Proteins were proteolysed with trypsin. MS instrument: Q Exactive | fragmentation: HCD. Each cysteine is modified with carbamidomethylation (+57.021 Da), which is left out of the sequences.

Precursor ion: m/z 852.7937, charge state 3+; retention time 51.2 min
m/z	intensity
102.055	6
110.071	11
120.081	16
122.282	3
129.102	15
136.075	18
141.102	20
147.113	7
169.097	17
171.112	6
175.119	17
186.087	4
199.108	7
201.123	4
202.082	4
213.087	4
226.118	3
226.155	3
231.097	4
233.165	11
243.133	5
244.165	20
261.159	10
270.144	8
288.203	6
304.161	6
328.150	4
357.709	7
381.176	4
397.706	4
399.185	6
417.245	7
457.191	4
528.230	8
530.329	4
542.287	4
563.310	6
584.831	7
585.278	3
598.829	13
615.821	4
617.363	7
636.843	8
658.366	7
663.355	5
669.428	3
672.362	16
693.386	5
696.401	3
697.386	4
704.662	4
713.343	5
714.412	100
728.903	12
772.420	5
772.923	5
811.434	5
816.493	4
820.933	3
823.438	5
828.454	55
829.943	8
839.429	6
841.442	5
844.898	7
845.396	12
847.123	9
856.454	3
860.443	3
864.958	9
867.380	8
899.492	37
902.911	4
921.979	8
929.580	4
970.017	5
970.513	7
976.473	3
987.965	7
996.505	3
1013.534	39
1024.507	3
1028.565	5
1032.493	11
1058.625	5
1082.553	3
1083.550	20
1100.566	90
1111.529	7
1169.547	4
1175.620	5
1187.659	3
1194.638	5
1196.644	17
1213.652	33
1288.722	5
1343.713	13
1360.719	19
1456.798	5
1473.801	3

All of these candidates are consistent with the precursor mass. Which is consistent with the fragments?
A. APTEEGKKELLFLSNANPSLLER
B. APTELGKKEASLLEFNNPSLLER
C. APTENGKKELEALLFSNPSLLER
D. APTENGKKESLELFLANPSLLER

Candidate A, APTEEGKKELLFLSNANPSLLER.

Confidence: 99%
Ions assigned: 714.412 y6; 1100.566 y10; 828.454 y7; 1013.534 y9; 899.492 y8; 1213.652 y11; 141.102 a2; 1360.719 y12; 1196.644 b11; 175.119 y1; 169.097 b2; 672.362 b12 2+; 120.081 imm F; 598.829 b11 2+; 1343.713 b12; 728.903 b13 2+; 233.165 LF-CO internal; 261.159 LF internal; 864.958 b16 2+; 847.123 prec-NH3 3+; 270.144 b3; 528.230 b5; 921.979 b17 2+; 357.709 y6 2+; 970.513 b18 2+; 199.108 PT internal; 417.245 y3; 617.363 y5; 399.185 b4; 304.161 y2; 171.112 PT-CO internal; 102.055 imm E; 713.343 b7; 772.923 b14 2+ 13C; 841.442 b8; 772.420 b14 2+; 811.434 y7-NH3; 1456.798 b13; 243.133 EL internal; 1194.638 y21 2+; 663.355 b12-H2O 2+; 202.082 SN internal; 697.386 y6-NH3; 457.191 PTEE internal; 381.176 b4-H2O; 213.087 TE-H2O internal; 201.123 LS internal; 186.087 NA internal; 231.097 TE internal; 542.287 b10 2+; 328.150 PTE internal; 530.329 y4; 856.454 b16-NH3 2+; 1473.801 y13; 696.401 y6-H2O; 1082.553 y10-H2O; 996.505 y9-NH3; 820.933 b15-NH3 2+